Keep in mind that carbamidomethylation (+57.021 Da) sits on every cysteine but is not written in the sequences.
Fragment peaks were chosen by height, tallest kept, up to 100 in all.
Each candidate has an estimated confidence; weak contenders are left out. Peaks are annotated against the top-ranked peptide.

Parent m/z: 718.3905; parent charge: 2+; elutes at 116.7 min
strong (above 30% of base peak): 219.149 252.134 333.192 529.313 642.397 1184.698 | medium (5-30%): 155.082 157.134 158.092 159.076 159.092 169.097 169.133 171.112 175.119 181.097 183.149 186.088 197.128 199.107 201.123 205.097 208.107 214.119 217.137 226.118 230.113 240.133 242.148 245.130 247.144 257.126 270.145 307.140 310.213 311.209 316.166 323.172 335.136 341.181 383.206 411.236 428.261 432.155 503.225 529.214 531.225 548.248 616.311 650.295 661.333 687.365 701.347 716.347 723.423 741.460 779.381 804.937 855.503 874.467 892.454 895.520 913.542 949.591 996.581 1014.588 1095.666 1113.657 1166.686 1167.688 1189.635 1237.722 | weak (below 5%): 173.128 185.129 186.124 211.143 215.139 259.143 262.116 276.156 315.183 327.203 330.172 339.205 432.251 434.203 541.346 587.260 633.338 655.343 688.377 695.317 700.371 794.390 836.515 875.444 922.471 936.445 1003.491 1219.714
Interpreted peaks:
y2 +WK 333.192
y4 +PV 529.313
y5 +L 642.397
y6 +V 741.460
y7 +N 855.503
y7^2+ 428.261
y11 1189.635
b2 +VF 247.144
b7 695.317
b8 +V 794.390
y2-18 315.183
y2-17 316.166
a2 219.149
int FGG 262.116
int VLP 310.213
int NVL 327.203
int GYN 335.136
int PVW 383.206
int GYNV 434.203
Imm-W 159.092
Best match: VFGGGYNVLPVWK (high)
PTMs: none; Chemical formula: C71H102N16O16; Precursor error: +0.3 ppm; Share of listed intensity explained: 35%; Backbone bonds with an ion: 6 of 12; Source protein: DUF1254 domain-containing protein (Rmet_4999, Q1LDB5); Position in protein: 82-94; Organism: Cupriavidus metallidurans; Residues the ladder does not order: V1-F2, G3-Y6, P10-V11, W12-K13

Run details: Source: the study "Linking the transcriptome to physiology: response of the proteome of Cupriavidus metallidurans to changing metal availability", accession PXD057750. The sample is from Cupriavidus metallidurans CH34. Conditions of this sample: medium: Tris-buffered mineral salt medium with sodium gluconate. The protein sample was treated with trypsin for digestion. Acquisition: HCD on Orbitrap Exploris 480.